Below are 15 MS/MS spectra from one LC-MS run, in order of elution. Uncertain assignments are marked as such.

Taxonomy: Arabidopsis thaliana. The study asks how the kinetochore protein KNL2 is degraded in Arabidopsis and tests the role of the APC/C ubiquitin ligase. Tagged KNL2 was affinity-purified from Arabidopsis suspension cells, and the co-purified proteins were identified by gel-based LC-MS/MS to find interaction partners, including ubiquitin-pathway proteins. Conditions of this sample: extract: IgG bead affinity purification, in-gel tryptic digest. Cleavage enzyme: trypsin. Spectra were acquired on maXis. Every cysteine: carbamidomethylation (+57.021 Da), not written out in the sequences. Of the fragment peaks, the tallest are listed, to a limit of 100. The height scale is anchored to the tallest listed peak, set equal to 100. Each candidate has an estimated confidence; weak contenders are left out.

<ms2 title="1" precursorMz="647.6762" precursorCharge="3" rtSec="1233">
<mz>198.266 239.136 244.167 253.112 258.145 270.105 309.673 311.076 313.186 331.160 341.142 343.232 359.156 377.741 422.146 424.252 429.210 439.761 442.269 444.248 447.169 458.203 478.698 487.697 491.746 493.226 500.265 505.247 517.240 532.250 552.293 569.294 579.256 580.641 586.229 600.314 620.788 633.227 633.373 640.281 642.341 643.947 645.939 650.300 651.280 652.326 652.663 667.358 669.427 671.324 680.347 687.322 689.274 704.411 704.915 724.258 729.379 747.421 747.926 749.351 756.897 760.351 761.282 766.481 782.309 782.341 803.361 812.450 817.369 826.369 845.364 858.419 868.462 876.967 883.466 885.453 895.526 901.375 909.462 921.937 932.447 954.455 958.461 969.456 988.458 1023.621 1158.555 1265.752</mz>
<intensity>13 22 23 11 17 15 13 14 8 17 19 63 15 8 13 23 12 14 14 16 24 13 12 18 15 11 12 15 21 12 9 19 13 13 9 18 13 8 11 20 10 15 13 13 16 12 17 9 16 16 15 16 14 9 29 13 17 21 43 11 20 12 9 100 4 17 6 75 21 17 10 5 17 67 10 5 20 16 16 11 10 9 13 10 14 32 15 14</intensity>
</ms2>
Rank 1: TSEESAAEIKEPPTKPVK (confidence 0.99)
Theoretical neutral mass: 1940.0102 Da
Protein: Peptidyl-prolyl cis-trans isomerase CYP57 (CYP57, Q6Q152)
Ion assignments:
y3 +PVK: 343.23
y6 +PTK: 669.43
y7 +P: 766.48
y8 +E: 895.53
y9 +K: 1023.62
y11 +EI: 1265.75
y11++: 633.37
y13++ +AA: 704.41
y14++ +S: 747.93
y15++ +E: 812.45
y16++ +E: 876.97
b4: 447.17
y16-NH3++: 868.46
ESAA internal: 359.16
PPTK internal: 424.25

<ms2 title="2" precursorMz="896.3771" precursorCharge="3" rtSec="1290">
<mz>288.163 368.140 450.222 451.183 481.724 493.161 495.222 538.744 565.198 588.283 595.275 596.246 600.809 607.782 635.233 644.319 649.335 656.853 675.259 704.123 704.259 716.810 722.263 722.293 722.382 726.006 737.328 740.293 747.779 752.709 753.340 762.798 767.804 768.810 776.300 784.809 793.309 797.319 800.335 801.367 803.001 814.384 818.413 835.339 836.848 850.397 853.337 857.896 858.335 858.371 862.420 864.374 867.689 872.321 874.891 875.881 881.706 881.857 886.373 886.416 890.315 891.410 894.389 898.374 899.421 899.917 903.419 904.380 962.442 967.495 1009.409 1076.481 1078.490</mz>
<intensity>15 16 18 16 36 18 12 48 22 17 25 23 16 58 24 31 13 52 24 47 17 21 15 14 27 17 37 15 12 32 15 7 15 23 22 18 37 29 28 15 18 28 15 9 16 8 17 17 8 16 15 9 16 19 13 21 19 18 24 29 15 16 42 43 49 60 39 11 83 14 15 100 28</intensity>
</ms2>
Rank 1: M(ox)TDAEASANGSGESSTVNPQEGTSSEK (confidence 0.90)
Theoretical neutral mass: 2686.1148 Da
Ion assignments:
y4: 450.22
y7 +EGT: 737.33
y9 +PQ: 962.44
y9++: 481.72
y10 +N: 1076.48
y10++: 538.74
y11++ +V: 588.28
b6: 635.23
b7 +S: 722.26
b8 +A: 793.31
b7-H2O: 704.26
b9-NH3: 890.32

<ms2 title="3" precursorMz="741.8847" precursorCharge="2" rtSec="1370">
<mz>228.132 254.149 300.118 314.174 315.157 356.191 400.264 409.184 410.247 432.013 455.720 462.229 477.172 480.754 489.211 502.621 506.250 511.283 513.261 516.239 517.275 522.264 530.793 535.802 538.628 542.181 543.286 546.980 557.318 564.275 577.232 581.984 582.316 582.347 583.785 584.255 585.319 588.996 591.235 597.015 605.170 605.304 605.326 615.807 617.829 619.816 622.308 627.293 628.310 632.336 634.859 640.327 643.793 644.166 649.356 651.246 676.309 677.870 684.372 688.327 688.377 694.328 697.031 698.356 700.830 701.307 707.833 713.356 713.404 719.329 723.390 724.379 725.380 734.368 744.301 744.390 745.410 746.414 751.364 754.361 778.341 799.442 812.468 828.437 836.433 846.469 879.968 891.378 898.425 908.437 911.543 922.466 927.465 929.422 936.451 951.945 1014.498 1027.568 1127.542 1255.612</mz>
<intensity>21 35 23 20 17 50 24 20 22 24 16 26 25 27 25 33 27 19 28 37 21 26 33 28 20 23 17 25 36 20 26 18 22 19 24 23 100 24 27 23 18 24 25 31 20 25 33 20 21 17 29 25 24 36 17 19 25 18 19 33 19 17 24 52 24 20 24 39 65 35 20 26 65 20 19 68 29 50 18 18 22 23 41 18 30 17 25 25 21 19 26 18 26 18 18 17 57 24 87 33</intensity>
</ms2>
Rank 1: NLQLSQTHVEASR (confidence 0.90)
Theoretical neutral mass: 1481.7587 Da
Ion assignments:
y4: 462.23
y6 +HV: 698.36
y8 +QT: 927.47
y9 +S: 1014.50
b2 +NL: 228.13
b3 +Q: 356.19
b6 +LSQ: 684.37
b8 +TH: 922.47
b9++ +V: 511.28
y5-H2O: 543.29
y8-NH3++: 455.72
y11-NH3++: 619.82
Probably co-isolated: VGQAVDVVGQAGRPK (2+), giving y3 400.26, y7 713.40, y8 812.47, y9 911.54

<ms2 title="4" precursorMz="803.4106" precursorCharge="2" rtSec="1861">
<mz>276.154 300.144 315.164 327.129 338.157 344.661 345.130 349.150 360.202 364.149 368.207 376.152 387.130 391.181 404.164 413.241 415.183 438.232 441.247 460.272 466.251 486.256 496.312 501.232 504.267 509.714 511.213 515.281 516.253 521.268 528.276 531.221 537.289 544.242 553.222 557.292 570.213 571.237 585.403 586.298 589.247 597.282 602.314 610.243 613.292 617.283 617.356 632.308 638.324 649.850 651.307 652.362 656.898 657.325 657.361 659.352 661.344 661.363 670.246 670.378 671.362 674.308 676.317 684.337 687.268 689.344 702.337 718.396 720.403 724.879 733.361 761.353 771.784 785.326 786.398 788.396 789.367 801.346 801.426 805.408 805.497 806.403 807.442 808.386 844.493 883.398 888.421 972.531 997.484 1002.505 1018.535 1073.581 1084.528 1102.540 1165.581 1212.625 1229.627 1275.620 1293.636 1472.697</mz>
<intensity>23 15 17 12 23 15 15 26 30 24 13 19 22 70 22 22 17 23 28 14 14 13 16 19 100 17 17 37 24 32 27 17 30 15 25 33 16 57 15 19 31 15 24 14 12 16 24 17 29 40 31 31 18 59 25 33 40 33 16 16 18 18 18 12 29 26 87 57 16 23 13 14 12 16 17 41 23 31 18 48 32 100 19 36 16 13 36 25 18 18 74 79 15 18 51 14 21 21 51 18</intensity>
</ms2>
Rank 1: AIQQM(ox)SNVTIIDEK (confidence 0.99)
Theoretical neutral mass: 1604.8080 Da
Ion assignments:
y2 +EK: 276.15
y3 +D: 391.18
y4 +I: 504.27
y5 +I: 617.36
y6 +T: 718.40
y8++ +NV: 466.25
y9 +S: 1018.54
y10 +M(ox): 1165.58
y11 +Q: 1293.64
b4: 441.25
b7 +M(ox)SN: 789.37
b8 +V: 888.42
b10 +TI: 1102.54
y4-H2O: 486.26
y11-CH4SO: 1229.63
y11-H2O: 1275.62
y11-H2O++: 638.32
y12-H2O++: 702.34
b10-H2O: 1084.53
a7: 761.35
NVT internal: 315.16

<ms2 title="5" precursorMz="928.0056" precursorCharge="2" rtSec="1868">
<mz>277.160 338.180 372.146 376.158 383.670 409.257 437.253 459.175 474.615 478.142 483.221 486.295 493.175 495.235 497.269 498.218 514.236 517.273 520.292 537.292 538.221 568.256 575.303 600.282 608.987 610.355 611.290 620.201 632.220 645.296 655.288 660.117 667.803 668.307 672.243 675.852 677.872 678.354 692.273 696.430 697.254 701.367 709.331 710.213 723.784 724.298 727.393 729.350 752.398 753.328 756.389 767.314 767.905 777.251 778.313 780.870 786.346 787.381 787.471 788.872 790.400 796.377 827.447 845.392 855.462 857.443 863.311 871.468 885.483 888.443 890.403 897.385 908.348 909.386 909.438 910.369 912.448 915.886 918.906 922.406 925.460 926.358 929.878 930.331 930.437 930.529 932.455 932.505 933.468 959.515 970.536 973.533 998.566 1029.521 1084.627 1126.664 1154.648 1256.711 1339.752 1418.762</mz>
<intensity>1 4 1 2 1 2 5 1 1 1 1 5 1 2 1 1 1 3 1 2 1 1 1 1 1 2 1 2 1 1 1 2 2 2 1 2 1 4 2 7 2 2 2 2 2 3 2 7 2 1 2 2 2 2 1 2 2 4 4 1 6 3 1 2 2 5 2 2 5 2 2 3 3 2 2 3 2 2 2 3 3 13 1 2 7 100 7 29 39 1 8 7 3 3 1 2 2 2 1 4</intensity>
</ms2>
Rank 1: LSHVYTAILKPDNEVR (confidence 0.90)
Theoretical neutral mass: 1853.9999 Da
Ion assignments:
y4: 517.27
y6 +PD: 729.35
y7 +K: 857.44
y8 +L: 970.54
y10 +AI: 1154.65
y12 +YT: 1418.76
y15++ +SHV: 871.47
b3 +LSH: 338.18
b4 +V: 437.25
b6 +YT: 701.37
b8 +AI: 885.48
b9 +L: 998.57
b10 +K: 1126.66
a4: 409.26

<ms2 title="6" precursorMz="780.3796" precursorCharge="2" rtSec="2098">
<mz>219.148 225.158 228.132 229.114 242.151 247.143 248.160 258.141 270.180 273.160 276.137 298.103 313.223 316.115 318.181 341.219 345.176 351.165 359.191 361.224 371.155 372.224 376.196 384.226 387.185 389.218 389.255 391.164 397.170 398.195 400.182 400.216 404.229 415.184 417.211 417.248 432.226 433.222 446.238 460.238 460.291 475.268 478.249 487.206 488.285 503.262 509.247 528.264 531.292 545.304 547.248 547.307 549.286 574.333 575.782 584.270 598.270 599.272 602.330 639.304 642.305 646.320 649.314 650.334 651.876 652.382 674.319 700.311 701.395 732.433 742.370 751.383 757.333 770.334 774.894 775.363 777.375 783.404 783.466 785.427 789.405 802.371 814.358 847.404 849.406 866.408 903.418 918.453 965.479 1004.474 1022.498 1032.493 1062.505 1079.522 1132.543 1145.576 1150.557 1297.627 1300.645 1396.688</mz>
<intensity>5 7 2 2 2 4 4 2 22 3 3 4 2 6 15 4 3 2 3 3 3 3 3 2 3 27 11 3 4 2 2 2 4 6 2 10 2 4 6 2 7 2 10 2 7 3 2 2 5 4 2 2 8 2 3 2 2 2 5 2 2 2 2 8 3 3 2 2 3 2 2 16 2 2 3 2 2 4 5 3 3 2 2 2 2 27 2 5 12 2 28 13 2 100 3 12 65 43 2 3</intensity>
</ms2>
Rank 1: EDVALNEEGSIDIR (confidence 0.85)
Theoretical neutral mass: 1558.7475 Da
Protein: Retrotransposon gag domain-containing protein (AXX17_ATUG04610, A0A178U633)
Ion assignments:
y7: 789.41
y8 +E: 918.45
y9 +N: 1032.49
y10 +L: 1145.58
b4: 415.18
b5 +L: 528.26
b6 +N: 642.31
b4-H2O: 397.17
a4: 387.19

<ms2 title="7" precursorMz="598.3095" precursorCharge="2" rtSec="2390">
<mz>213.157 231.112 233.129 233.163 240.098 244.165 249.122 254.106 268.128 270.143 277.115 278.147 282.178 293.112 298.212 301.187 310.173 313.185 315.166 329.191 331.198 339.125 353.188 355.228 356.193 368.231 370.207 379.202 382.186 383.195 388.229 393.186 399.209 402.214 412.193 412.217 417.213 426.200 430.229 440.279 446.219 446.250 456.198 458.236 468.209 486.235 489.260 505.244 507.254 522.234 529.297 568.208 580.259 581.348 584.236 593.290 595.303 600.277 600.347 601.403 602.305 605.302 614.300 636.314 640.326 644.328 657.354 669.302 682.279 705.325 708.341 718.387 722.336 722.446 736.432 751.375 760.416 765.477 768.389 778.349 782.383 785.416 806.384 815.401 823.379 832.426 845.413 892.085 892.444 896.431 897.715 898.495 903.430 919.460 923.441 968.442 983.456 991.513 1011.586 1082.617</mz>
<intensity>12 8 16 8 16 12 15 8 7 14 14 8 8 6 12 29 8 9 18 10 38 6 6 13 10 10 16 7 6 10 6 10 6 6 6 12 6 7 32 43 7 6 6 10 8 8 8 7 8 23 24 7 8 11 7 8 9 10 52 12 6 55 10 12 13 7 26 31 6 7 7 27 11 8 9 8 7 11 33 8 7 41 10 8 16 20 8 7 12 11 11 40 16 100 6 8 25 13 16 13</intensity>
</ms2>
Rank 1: LVSNLFEM(ox)AR (confidence 0.90)
Theoretical neutral mass: 1194.6067 Da
Protein: Protein SUPPRESSOR OF K(+) TRANSPORT GROWTH DEFECT 1 (SKD1, Q9ZNT0)
Ion assignments:
y3 +M(ox)AR: 393.19
y4 +E: 522.23
y5 +F: 669.30
y6 +L: 782.38
y7 +N: 896.43
y8 +S: 983.46
b2 +LV: 213.16
y3-CH4SO: 329.19
y4-CH4SO: 458.24
y5-CH4SO: 605.30
y6-CH4SO: 718.39
y7-CH4SO: 832.43
y8-CH4SO: 919.46
b3-H2O: 282.18
b6-NH3: 657.35
b7-H2O: 785.42

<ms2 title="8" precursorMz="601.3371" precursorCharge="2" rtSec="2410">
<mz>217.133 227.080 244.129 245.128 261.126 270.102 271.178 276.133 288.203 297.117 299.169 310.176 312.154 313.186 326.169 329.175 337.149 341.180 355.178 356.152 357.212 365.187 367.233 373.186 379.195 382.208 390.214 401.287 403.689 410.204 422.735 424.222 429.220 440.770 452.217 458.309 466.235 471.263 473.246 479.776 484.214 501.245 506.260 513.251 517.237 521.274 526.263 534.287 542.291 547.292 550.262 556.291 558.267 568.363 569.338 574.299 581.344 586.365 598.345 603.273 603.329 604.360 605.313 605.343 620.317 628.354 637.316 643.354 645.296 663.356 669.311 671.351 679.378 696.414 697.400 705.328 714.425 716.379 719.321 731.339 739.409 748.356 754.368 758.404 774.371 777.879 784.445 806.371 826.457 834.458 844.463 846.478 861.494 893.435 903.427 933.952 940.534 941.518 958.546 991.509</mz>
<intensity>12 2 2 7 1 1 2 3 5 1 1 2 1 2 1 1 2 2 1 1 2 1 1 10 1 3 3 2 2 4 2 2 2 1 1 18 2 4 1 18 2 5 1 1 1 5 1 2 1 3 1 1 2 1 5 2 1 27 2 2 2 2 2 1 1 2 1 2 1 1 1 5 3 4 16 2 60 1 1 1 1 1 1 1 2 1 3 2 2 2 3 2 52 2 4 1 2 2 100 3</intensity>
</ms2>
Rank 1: SGVPFQQGLIR (confidence 0.99)
Theoretical neutral mass: 1200.6615 Da
Ion assignments:
y2 +IR: 288.20
y3 +L: 401.29
y4 +G: 458.31
y5 +Q: 586.37
y6 +Q: 714.43
y7 +F: 861.49
y8 +P: 958.55
y8++: 479.78
b3 +SGV: 244.13
b4 +P: 341.18
y2-NH3: 271.18
y5-NH3: 569.34
y6-NH3: 697.40
y7-NH3: 844.46
y7-NH3++: 422.74
y8-NH3: 941.52
y8-NH3++: 471.26
a4: 313.19
PF-CO internal: 217.13
PF internal: 245.13
FQ internal: 276.13
QGL internal: 299.17
PFQ internal: 373.19
PFQQ internal: 501.25
PFQQG internal: 558.27
PFQQGL internal: 671.35

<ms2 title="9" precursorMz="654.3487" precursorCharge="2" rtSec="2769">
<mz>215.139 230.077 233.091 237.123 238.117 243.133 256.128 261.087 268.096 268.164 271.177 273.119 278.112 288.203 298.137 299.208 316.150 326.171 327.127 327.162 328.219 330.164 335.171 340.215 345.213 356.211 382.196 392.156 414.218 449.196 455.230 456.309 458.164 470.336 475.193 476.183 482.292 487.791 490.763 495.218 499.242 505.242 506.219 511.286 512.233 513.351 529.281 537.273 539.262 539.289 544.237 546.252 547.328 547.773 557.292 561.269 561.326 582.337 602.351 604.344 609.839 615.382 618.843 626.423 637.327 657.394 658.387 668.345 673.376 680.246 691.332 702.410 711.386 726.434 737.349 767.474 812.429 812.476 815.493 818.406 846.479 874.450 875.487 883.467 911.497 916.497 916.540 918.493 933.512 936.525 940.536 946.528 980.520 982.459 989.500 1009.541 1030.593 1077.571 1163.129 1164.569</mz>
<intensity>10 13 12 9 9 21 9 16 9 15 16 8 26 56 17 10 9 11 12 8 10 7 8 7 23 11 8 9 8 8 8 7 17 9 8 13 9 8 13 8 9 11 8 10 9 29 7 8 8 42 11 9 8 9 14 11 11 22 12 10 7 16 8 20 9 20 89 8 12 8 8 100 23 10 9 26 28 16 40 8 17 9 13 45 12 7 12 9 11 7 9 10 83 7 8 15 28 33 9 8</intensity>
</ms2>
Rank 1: YNNTISVLDLR (confidence 0.99)
Theoretical neutral mass: 1306.6881 Da
Ion assignments:
y2 +LR: 288.20
y5 +VLD: 615.38
y6 +S: 702.41
y7 +I: 815.49
y8 +T: 916.54
y9 +N: 1030.59
b2 +YN: 278.11
b3 +N: 392.16
y2-NH3: 271.18
b2-NH3: 261.09
b4-H2O: 475.19
b4-NH3: 476.18

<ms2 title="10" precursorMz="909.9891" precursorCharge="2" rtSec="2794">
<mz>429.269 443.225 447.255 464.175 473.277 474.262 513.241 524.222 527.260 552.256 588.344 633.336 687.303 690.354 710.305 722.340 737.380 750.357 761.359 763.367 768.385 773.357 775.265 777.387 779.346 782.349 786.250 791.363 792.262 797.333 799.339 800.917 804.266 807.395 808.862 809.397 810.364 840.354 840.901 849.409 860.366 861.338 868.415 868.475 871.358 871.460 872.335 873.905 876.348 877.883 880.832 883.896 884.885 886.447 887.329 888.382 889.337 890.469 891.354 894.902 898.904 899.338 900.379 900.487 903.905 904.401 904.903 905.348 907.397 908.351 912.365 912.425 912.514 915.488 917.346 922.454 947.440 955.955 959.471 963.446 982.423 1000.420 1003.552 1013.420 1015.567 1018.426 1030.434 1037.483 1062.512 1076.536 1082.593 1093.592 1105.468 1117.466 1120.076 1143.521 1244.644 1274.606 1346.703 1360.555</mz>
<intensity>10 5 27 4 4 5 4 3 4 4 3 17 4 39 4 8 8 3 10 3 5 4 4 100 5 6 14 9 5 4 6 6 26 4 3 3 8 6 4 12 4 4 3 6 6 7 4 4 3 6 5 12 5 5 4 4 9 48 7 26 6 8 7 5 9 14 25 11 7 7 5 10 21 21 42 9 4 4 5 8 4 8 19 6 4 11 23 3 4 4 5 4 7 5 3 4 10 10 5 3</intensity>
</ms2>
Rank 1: YPLVTYNPGVQINNVK (confidence 0.60)
Ion assignments:
y4: 474.26
y10: 1082.59
y12 +TY: 1346.70
b4: 473.28
b6 +TY: 737.38

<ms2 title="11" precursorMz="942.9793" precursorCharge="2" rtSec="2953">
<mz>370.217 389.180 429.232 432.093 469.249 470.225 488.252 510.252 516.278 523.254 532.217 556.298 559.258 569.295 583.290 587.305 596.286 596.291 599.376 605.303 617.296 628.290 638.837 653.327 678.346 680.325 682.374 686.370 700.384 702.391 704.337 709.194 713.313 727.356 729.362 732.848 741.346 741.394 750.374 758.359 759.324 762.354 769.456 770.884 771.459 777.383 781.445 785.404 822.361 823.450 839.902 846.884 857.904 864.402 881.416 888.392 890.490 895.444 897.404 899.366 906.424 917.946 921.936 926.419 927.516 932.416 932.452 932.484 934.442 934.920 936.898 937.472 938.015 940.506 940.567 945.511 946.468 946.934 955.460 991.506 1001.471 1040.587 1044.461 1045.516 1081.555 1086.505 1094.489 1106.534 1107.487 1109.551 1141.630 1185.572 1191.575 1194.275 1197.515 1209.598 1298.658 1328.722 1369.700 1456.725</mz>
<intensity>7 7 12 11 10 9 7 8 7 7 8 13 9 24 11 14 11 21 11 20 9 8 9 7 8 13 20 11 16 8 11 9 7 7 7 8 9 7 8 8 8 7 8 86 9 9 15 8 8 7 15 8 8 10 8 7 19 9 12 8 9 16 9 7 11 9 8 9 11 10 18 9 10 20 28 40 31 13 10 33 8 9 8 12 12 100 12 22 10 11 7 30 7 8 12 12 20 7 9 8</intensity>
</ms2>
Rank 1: ETVVSAIVPVDEVEENR (confidence 0.90)
Theoretical neutral mass: 1883.9476 Da
Ion assignments:
y9: 1086.51
y10 +V: 1185.57
y11 +I: 1298.66
y12 +A: 1369.70
y13 +S: 1456.73
b4: 429.23
b6 +SA: 587.31
b7 +I: 700.38
b6-H2O: 569.30
b7-H2O: 682.37
b8-H2O: 781.45

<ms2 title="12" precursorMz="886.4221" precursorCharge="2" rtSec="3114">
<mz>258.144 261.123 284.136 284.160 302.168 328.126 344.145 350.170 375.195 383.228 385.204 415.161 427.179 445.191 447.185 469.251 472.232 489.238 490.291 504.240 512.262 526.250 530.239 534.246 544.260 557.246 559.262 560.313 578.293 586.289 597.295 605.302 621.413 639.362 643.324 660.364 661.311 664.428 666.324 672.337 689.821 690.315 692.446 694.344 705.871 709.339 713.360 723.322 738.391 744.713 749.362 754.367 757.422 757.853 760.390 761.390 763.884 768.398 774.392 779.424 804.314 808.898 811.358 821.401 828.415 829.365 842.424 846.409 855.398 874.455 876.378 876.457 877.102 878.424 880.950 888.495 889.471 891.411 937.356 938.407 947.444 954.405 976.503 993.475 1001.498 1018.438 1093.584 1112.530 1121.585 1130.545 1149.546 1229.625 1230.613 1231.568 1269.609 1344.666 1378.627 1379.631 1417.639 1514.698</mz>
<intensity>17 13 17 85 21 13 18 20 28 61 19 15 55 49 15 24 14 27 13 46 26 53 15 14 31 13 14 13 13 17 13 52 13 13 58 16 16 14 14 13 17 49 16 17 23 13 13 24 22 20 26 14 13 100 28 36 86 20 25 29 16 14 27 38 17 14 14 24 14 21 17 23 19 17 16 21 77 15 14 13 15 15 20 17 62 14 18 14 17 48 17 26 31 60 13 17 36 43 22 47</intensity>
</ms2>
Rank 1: (ac)-SKPWGGIGAWADEAER (confidence 0.95)
Theoretical neutral mass: 1770.8325 Da
Ion assignments:
y3 +AER: 375.20
y4 +E: 504.24
y6 +AD: 690.32
y7 +W: 876.38
y10++ +IGA: 559.26
y12 +GG: 1231.57
y13 +W: 1417.64
y13++: 709.34
y14 +P: 1514.70
y14++: 757.85
b2 +(ac)-SK: 258.14
b7: 768.40
b13-H2O: 1379.63

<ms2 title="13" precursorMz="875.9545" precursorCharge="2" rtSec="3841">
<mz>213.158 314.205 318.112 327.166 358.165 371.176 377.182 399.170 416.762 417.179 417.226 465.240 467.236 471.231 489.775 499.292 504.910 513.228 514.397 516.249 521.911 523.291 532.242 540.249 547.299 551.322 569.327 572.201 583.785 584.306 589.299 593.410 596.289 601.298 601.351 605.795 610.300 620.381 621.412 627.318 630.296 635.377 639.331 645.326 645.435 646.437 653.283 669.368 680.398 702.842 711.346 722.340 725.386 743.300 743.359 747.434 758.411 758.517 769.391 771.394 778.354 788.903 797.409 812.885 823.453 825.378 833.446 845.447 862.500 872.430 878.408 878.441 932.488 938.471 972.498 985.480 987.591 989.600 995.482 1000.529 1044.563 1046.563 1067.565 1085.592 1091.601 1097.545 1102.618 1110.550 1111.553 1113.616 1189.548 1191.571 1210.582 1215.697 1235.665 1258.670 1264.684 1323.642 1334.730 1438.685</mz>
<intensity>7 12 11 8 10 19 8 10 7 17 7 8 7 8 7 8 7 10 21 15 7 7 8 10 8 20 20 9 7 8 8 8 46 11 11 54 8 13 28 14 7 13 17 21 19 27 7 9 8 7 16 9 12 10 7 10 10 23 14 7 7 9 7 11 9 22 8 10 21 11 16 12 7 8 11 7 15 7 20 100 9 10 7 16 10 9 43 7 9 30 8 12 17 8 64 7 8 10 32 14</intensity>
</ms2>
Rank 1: EMGVVGSTQNILDFIK (confidence 0.90)
Theoretical neutral mass: 1749.8971 Da
Ion assignments:
y5: 635.38
y7 +NI: 862.50
y9 +TQ: 1091.60
y11 +GS: 1235.67
y12 +V: 1334.73
b3 +EMG: 318.11
b4 +V: 417.18
b5 +V: 516.25
b4-H2O: 399.17

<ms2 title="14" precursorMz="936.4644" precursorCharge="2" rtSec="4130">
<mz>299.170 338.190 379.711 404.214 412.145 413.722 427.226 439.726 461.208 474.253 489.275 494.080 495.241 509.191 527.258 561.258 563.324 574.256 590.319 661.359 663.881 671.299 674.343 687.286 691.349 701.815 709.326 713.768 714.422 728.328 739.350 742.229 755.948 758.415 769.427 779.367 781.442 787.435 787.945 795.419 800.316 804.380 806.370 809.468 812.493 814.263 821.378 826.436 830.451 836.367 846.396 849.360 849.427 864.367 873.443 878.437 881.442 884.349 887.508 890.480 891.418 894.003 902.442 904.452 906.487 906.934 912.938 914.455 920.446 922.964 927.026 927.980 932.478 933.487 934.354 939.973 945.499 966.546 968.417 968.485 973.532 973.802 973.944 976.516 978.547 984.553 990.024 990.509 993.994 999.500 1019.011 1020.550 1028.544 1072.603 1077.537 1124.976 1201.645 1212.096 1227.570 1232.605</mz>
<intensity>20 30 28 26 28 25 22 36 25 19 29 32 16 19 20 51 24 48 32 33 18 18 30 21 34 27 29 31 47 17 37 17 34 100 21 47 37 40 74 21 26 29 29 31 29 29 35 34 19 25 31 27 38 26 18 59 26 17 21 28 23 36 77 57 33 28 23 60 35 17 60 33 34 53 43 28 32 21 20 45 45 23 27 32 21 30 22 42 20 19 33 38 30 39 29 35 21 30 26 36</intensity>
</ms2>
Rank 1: (ac)-AAIEEDEVSVILEEQR (confidence 0.90)
Theoretical neutral mass: 1870.9160 Da
Ion assignments:
y4: 561.26
y5 +L: 674.34
y6 +I: 787.44
y8 +SV: 973.53
y9 +V: 1072.60
y10 +E: 1201.65
b4: 427.23
b6 +ED: 671.30
b7 +E: 800.32
y6-H2O: 769.43
y13-NH3++: 779.37
b9-H2O: 968.42

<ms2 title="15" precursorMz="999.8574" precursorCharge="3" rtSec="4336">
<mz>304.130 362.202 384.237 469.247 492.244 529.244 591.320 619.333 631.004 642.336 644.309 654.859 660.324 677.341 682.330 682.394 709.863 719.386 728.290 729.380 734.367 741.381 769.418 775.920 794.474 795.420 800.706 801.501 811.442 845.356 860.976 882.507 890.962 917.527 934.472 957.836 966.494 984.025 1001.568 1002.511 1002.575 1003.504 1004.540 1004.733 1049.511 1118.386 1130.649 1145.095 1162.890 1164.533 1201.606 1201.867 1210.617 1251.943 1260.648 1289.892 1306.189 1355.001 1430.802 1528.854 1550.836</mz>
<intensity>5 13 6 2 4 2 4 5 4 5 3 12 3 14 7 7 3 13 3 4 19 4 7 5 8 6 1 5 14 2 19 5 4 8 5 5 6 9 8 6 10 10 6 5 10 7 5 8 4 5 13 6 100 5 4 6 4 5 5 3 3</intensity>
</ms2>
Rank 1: VPIAATGAISIENAEIAVLDSDIGSVESQK (confidence 0.90)
Theoretical neutral mass: 2996.5554 Da
Ion assignments:
y3 +SQK: 362.20
y6 +SVE: 677.34
y7 +G: 734.37
y10 +SDI: 1049.51
y11 +D: 1164.53
b9: 794.47
b16: 1550.84
y6-NH3: 660.32